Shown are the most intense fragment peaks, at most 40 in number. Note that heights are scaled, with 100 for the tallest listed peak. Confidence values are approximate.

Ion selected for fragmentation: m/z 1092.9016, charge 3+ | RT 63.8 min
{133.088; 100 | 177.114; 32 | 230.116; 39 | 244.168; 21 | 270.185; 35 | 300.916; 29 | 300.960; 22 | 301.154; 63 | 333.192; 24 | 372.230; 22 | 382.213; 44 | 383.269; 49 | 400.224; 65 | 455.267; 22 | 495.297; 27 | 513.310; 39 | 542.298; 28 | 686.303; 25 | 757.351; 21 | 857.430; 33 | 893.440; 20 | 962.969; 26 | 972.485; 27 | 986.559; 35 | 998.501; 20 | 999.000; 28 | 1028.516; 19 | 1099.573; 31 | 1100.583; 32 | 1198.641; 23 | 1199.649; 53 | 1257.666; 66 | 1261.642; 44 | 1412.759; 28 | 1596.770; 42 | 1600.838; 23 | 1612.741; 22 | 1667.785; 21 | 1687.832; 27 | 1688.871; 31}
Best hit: TAGAVILEPIM[Oxidation]AVDIVAPEDNLGDVMGHVSAR
Est. probability: 0.90
Runners-up: none close
Monoisotopic mass: 3275.6530 Da; Error: +9.1 ppm; Share of listed intensity explained: 33%; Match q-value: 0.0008; Measured neutral mass: 3275.683 Da; Residues the ladder does not order: T1-G3, L7-E8, P9-V16, P18-L22, G23-V29, S30-R32
Ion assignments: 400.22 is b5, 301.15 is b4, 1261.64 is y24^2, 382.21 is b5-H2O, 1596.77 is y15, 513.31 is b6, 230.12 is b3, 495.30 is b6-H2O, 333.19 is y3, 372.23 is a5, 1667.79 is y16, 1028.52 is y10
Probably mixed in: VIGLLSGMNVVELSDISPNPK, 2+, precursor 1091.61. Ions: 244.17 is y2, 270.19 is b3, 383.27 is b4, 455.27 is y4, 542.30 is y5, 1099.57 is y10, 1198.64 is y11

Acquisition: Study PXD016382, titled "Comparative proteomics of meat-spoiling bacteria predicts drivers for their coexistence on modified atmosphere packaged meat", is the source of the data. Sample details: material: bacterial cells; medium: meat simulation medium; time: exponential growth phase. The digest was prepared with trypsin. Precursors were fragmented using HCD; instrument: Q Exactive HF-X.